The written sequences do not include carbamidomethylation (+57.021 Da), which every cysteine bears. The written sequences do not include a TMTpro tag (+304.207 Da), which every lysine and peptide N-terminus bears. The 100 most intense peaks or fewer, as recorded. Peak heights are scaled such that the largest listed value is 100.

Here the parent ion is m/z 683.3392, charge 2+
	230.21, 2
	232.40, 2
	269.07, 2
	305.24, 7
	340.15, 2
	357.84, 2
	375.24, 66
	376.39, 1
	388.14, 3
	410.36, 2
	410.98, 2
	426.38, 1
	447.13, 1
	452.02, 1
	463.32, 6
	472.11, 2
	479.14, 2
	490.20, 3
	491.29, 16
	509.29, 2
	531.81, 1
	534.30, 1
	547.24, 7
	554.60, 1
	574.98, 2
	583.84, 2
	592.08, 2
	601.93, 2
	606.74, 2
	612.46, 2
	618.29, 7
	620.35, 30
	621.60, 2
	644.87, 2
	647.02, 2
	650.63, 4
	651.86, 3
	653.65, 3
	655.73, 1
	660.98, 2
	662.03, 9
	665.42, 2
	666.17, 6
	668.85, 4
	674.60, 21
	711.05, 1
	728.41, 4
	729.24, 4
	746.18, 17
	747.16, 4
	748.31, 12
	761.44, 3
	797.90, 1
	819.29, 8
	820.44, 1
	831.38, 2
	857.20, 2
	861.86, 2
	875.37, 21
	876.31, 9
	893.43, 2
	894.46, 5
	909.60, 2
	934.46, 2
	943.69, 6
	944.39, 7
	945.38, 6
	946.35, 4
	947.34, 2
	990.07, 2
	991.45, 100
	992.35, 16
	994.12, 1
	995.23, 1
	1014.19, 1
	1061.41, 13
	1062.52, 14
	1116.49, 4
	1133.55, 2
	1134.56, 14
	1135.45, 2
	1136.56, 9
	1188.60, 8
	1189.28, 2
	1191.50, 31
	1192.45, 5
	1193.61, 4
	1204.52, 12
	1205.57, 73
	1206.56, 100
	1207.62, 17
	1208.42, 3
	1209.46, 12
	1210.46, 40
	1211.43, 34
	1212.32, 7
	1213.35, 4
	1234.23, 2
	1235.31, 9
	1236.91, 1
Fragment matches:
375.24: y3 +AER
490.20: y4 +D
547.24: y5 +G
618.29: y6 +A
746.18: y7 +Q
875.37: y8 +E
491.29: b1 +W
620.35: b2 +E
748.31: b3 +Q
819.29: b4 +A
991.45: b6 +GD
1062.52: b7 +A
1191.50: b8 +E
472.11: y4-H2O
729.24: y7-NH3
463.32: a1
674.60: prec-H2O²⁺
376.39: y3 13C
747.16: y7 13C
820.44: b4 13C
876.31: y8 13C
992.35: b6 13C
1192.45: b8 13C
Candidate sequences:
- WEQAGDAER | 0.99
Elemental formula: C52[13C]7H89N15[15N]2O20
Monoisotopic mass: 1364.6645 Da
Precursor mass error: -0.5 ppm
Backbone bonds with an ion: 8 of 8
Neutral mass: 1364.664 Da
Residues whose order the peaks leave open: none

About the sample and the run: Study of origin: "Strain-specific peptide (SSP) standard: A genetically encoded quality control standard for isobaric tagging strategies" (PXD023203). The sample was prepared from Mus musculus. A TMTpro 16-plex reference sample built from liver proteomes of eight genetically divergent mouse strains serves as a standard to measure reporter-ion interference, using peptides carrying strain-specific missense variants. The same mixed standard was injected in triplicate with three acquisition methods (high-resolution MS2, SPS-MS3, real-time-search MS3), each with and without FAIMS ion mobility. Enzyme used for proteolysis: trypsin. Acquisition: CID on Orbitrap Eclipse. Fragment tolerance: 0.5 m/z.